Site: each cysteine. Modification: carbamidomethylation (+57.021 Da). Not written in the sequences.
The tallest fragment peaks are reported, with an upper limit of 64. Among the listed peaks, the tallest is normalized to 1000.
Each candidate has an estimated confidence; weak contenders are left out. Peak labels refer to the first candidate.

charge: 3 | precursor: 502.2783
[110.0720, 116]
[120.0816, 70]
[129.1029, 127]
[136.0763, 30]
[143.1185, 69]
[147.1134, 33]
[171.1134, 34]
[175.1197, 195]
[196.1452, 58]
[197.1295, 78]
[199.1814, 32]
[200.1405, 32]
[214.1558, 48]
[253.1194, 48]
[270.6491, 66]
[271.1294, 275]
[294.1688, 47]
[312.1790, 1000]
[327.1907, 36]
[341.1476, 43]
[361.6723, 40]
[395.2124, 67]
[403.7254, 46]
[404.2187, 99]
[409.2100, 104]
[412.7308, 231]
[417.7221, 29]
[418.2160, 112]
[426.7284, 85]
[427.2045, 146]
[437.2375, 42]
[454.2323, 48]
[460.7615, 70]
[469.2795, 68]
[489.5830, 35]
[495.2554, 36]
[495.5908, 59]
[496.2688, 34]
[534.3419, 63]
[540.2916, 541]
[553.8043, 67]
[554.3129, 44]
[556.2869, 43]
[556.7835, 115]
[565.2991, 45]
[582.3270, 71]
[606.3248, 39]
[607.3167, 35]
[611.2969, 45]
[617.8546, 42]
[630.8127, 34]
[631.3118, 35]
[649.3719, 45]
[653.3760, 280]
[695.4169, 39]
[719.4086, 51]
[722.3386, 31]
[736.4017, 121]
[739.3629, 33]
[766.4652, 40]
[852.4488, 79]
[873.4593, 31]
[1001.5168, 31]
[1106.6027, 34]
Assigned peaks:
- y1, 175.12
- y2, 312.18
- y3, 427.20
- y4, 540.29
- y4++, 270.65
- y5, 653.38
- y5++, 327.19
- y6, 766.47
- y9, 1106.60
- y9++, 553.80
- y10++, 617.85
- b2, 271.13
- b6, 739.36
- b7, 852.45
- b7++, 426.73
- y2-H2O, 294.17
- b2-H2O, 253.12
- b5-H2O, 607.32
- b6-NH3, 722.34
- b6-NH3++, 361.67
- b7-H2O++, 417.72
- b7-NH3++, 418.22
- internal PEN, 341.15
- internal PENL, 454.23
- imm(H), 110.07
Match: [+42.0106]-DLKPENLILDHR
Confidence in the match: confident, 99%
Mods: acetylation on the N-terminus; Chemical formula: C66H109N19O21; Calculated mass: 1503.8045 Da; Mass error: +5.7 ppm; Matched intensity: 60%; Cleavages seen: 8 of 11; Source protein: cGMP-dependent protein kinase 1 (PRKG1, Q13976); Location: 484-495; Species: Homo sapiens; Observed mass: 1503.813 Da; Residues the ladder does not order: D1-L2, P4-N6

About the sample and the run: The sample was prepared from Homo sapiens. Proteins were subjected to digestion with trypsin. Dissociation method: HCD.